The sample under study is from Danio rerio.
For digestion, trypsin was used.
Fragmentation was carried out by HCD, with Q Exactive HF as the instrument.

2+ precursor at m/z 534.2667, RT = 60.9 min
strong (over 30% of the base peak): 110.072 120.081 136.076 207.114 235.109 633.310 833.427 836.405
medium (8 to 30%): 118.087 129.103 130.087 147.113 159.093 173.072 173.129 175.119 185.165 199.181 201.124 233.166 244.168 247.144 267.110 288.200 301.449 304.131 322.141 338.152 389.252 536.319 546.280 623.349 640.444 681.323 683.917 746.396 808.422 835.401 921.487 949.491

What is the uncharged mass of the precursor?
The calculation (m/z − 1.00728) × 2 returns 1066.519 Da.

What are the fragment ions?
y1 175.119; y5 546.280; y6 633.310; y7 746.396; y8 833.427; b2 235.109; b3 322.141; b3-H2O 304.131; a2 207.114; int. SL-CO 173.129; int. SL 201.124; F immonium 120.081; W immonium 159.093

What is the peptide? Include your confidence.
SFSLSGWAGR, 0.99

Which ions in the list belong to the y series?
y1, y5, y6, y7 and y8.

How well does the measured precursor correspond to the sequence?
Theory gives m/z 534.2671; the error is then -0.7 ppm.

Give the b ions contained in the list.
b2 and b3.

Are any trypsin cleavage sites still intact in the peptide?
The peptide contains none.